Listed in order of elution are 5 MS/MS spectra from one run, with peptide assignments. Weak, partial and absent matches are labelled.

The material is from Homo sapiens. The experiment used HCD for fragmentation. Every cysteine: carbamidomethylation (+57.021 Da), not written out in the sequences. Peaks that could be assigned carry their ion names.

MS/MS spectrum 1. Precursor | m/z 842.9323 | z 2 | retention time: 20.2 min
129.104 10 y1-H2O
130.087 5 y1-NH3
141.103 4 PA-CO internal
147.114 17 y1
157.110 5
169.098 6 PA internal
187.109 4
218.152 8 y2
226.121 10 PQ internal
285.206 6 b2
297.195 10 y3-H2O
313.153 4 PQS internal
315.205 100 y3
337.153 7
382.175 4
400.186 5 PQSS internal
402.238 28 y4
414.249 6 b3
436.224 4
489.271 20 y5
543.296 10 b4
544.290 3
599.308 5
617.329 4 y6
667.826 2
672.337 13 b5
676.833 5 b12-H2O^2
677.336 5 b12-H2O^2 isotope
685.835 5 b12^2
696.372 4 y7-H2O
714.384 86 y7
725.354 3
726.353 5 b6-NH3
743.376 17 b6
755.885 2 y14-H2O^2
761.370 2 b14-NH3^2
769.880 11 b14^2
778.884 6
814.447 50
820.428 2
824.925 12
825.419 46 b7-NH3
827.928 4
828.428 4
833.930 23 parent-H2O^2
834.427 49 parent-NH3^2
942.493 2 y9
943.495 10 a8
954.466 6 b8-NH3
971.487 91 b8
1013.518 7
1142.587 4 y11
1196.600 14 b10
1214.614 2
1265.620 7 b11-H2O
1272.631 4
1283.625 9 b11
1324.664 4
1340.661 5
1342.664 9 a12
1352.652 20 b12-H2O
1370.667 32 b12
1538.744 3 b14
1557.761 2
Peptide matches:
1) RKEEEAVEPQSSPAK	confident
Bond coverage: 12 of 14
Order not fixed by the main ion series: R1-K2, V7-E8

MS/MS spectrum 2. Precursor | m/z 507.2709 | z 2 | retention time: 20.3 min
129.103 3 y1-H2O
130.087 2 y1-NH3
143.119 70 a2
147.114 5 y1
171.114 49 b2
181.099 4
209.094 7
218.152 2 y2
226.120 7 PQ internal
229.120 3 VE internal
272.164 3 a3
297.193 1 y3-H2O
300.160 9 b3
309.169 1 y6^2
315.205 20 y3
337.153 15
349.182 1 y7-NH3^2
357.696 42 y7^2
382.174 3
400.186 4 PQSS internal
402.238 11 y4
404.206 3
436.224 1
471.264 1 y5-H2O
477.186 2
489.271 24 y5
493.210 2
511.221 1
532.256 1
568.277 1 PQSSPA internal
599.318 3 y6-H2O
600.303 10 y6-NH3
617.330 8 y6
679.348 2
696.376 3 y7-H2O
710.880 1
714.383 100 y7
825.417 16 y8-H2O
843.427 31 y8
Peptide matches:
1) AVEPQSSPAK	confident
Bond coverage: 8 of 9
Order not fixed by the main ion series: A1-V2

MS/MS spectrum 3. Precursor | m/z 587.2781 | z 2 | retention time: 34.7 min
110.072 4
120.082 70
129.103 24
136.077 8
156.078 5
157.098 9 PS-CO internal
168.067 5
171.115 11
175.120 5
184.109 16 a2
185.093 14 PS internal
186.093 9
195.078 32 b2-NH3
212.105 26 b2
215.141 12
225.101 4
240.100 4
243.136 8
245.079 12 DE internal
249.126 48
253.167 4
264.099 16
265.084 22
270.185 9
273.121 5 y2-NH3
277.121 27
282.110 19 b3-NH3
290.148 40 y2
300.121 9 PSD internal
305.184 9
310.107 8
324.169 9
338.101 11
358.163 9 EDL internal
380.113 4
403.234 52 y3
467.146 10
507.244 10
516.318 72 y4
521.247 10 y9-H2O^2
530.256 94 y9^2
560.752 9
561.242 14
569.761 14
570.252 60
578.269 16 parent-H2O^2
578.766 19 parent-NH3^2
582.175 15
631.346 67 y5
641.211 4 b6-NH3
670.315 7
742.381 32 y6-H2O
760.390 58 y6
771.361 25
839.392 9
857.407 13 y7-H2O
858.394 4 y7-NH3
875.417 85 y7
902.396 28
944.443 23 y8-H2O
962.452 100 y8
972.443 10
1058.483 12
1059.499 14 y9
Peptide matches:
1) NPSDEDLLRD	confident
Bond coverage: 8 of 9
Order not fixed by the main ion series: R9-D10

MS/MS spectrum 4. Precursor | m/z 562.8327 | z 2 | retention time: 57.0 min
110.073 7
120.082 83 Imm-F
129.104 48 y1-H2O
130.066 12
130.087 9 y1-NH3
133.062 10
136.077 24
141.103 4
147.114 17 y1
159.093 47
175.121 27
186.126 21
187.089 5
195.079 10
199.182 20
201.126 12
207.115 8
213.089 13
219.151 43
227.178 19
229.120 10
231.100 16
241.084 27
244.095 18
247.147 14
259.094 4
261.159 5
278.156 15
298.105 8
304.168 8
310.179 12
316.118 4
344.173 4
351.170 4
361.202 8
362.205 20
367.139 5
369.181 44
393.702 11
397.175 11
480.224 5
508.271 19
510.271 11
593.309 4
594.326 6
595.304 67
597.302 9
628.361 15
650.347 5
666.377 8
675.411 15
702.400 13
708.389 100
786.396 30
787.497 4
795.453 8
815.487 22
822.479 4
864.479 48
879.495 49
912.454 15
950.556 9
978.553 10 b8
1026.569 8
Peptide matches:
1) M[Oxidation]LRLSFTLK	possible

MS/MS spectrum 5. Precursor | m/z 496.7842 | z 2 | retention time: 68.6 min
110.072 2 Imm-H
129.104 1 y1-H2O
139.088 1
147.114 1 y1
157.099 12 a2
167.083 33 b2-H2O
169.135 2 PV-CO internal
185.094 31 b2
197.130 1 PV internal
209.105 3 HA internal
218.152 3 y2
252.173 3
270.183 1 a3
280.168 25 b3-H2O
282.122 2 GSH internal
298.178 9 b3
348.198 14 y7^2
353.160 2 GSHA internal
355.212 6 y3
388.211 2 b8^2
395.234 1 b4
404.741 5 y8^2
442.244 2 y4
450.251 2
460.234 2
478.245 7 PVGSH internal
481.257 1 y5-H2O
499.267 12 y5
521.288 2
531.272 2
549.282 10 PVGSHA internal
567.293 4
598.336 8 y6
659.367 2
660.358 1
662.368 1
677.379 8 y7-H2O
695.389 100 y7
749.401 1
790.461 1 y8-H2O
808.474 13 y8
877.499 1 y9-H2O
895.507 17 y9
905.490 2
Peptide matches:
1) PSLPVGSHAK	confident
Bond coverage: 9 of 9
Order not fixed by the main ion series: none